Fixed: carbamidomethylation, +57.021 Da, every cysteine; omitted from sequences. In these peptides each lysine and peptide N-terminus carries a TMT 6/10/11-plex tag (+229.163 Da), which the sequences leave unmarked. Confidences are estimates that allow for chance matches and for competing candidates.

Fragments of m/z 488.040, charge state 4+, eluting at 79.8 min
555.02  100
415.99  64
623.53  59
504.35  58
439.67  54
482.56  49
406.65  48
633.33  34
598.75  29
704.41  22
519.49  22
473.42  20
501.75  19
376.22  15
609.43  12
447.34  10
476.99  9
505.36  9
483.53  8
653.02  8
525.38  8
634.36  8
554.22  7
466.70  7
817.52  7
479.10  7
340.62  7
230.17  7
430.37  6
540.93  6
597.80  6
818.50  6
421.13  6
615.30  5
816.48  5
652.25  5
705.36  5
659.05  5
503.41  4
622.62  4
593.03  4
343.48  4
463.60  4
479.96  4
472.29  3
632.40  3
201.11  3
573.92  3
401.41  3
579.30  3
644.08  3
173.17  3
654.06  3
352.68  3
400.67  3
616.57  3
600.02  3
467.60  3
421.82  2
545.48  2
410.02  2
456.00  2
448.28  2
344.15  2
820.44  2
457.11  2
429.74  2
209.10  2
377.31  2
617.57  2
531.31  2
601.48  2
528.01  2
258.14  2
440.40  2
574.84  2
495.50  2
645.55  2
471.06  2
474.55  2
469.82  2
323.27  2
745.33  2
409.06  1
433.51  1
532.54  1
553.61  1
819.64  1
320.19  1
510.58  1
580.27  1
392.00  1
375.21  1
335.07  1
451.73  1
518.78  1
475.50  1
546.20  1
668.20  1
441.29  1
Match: SYVTKAHAEGAK
Conf.: 0.99
Not ruled out: none found
Cleavages seen: 8 of 11; From protein: 2-aminomuconic semialdehyde dehydrogenase (Aldh8a1, D3ZXY4); Species: Rattus norvegicus; Residues the ladder does not order: S1-V3, T4-K5
Identified fragments:
376.22,y1
377.31,y1 M+1
415.99,b7^3
439.67,b8^3
447.34,y2
448.28,y2 M+1
501.75,b10^3
504.35,y3
505.36,y3 M+1
519.49,b5^2
555.02,b6^2
579.30,b3
580.27,b3 M+1
623.53,b7^2
633.33,y4
634.36,y4 M+1
704.41,y5
705.36,y5 M+1

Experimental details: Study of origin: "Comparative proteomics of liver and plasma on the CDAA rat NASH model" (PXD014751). Sample organism: Rattus norvegicus. Sample conditions: strain: Han Wistar (RjHan:WI); time: 12 weeks on diet; diet: CDAA and CSAA animals mixed in one TMT plex. The enzyme used for digestion was trypsin. Run on Orbitrap Fusion Lumos, fragmented with CID. Fragment m/z values are accurate only to about 0.5.